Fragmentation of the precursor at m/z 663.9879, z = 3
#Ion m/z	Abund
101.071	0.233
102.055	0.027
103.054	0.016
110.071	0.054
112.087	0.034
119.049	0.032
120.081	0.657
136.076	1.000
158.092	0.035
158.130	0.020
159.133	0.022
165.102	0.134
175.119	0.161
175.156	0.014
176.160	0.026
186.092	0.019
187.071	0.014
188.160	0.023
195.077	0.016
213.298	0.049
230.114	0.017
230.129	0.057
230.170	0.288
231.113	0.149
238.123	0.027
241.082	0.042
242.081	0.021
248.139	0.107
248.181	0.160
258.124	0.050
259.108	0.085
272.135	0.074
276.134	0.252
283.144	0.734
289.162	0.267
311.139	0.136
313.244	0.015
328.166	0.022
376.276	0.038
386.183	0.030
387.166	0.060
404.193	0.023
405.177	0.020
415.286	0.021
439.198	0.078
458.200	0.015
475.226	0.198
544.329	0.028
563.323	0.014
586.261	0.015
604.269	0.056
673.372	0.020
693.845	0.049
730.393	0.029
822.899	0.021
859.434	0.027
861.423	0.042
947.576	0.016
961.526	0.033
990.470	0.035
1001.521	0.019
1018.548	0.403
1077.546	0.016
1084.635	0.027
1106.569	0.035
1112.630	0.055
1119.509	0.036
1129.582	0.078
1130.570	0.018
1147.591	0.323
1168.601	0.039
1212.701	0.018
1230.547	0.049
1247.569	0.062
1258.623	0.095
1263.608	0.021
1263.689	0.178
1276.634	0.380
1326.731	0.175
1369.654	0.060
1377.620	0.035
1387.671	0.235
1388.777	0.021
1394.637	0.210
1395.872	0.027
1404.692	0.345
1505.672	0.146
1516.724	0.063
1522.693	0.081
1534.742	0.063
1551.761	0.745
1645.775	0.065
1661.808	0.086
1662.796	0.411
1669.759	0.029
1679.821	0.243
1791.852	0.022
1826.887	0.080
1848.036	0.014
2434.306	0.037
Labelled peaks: 175.119 (y1 +R) | 289.162 (y2 +N) | 475.226 (y4 +GE) | 604.269 (y5 +E) | 961.526 (y6 +K[+229.1629]) | 1018.548 (y7 +G) | 1147.591 (y8 +E) | 1276.634 (y9 +E) | 1404.692 (y10 +Q) | 1551.761 (y11 +F) | 1679.821 (y12 +Q) | 1826.887 (y13 +F) | 311.139 (b2 +YF) | 439.198 (b3 +Q) | 586.261 (b4 +F) | 693.845 (b9^2+) | 158.092 (y1-NH3) | 272.135 (y2-NH3) | 458.200 (y4-NH3) | 1001.521 (y7-NH3) | 1129.582 (y8-H2O) | 1130.570 (y8-NH3) | 1258.623 (y9-H2O) | 1387.671 (y10-NH3) | 1534.742 (y11-NH3) | 1661.808 (y12-H2O) | 1662.796 (y12-NH3) | 1369.654 (b9-NH3) | 283.144 (a2) | 187.071 (EG internal) | 248.139 (FQ-CO internal) | 276.134 (FQ internal) | 387.166 (FQE-H2O internal) | 404.193 (QFQ internal) | 405.177 (FQE internal) | 415.286 (GK[+229.1629] internal) | 544.329 (EGK[+229.1629] internal) | 673.372 (EEGK[+229.1629] internal) | 101.071 (immonium Q) | 102.055 (immonium E) | 112.087 (immonium R-NH3) | 120.081 (immonium F) | 136.076 (immonium Y) | 230.170 (tag ion)
Best candidate: YFQFQEEGK[+229.1629]EGENR, 0.99
Formula: C85[13C]4H129N22[15N]O29
Calculated monoisotopic mass: 1988.9431 Da
Precursor mass error: -0.6 ppm
Cleavages seen: 12 of 13
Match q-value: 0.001
Source protein: Actin-related protein 2/3 complex subunit 2 (ARPC2, O15144)
Location: 128-141
Neutral mass: 1988.942 Da
Residues the ladder does not order: G11-E12

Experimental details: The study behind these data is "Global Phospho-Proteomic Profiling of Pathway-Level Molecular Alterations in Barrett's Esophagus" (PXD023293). Sample organism: Homo sapiens. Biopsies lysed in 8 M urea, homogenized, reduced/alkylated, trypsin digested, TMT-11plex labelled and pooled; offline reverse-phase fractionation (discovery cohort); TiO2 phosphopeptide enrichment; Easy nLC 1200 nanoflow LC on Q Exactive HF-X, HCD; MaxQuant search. Sample conditions: material: esophageal biopsy; multiplexed: Barrett's esophagus, paired adjacent normal and non-Barrett's control biopsies. The sample was digested using trypsin. Acquisition instrument: Q Exactive HF-X. The peak lists were processed by MaxQuant, which moves fragments of known charge to their 1+ m/z.